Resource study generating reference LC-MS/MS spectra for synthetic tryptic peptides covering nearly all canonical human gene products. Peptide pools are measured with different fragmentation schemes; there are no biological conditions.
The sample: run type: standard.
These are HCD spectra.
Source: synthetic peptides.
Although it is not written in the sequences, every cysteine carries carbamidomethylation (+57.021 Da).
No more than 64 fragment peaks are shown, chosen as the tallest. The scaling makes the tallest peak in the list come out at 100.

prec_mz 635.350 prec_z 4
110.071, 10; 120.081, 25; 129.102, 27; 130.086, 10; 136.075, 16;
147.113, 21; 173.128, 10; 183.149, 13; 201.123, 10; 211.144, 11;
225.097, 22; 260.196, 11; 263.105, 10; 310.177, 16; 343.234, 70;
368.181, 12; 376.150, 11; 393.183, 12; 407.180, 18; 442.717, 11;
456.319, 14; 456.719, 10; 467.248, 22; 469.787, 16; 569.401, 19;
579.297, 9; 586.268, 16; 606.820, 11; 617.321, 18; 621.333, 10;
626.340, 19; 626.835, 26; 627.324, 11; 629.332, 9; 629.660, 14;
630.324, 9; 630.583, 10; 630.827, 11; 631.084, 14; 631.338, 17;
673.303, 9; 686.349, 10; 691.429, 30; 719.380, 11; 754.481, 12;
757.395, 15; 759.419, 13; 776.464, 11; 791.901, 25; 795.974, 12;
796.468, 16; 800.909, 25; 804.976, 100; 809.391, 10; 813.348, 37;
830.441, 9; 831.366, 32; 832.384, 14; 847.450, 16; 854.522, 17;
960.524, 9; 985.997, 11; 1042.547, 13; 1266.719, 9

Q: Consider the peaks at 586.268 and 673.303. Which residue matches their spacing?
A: They sit 87.035 apart, and that matches serine (S) (residue mass 87.032).

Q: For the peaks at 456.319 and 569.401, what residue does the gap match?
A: gap=113.082; residue=leucine or isoleucine (L/I); residue mass=113.084

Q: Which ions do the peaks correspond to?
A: 110.071 (H immonium) | 120.081 (F immonium) | 129.102 (y1-18) | 130.086 (y1-17) | 147.113 (y1) | 173.128 (internal TV-28) | 183.149 (internal IP-28) | 201.123 (internal TV) | 211.144 (internal IP) | 225.097 (b2) | 263.105 (internal FD) | 343.234 (y3) | 407.180 (b8-18(2+)) | 456.319 (y4) | 456.719 (b9-18(2+)) | 469.787 (y9(2+)) | 569.401 (y5) | 586.268 (b5) | 631.084 (precursor-17(4+)) | 631.338 (precursor-17(4+) iso1) | 673.303 (b6) | 754.481 (y7) | 757.395 (b15(2+)) | 776.464 (y15(2+)) | 791.901 (b16-18(2+)) | 795.974 (y16-18(2+)) | 796.468 (y16-17(2+)) | 800.909 (b16(2+)) | 804.976 (y16(2+)) | 813.348 (b8-18) | 831.366 (b8) | 854.522 (y17(2+))

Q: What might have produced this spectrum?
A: SHFDVSGTVGGLRVTSPSGQLIPVK
Posterior probability: 0.99

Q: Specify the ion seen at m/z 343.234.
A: m/z 343.234 = y3; the last 3 residues (PVK), charge 1+.

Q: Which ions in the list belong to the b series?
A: b2, b5, b6, b8, b15 and b16.

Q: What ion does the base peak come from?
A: That peak, m/z 804.976, is y16(2+): the last 16 residues (GGLRVTSPSGQLIPVK), charge 2+.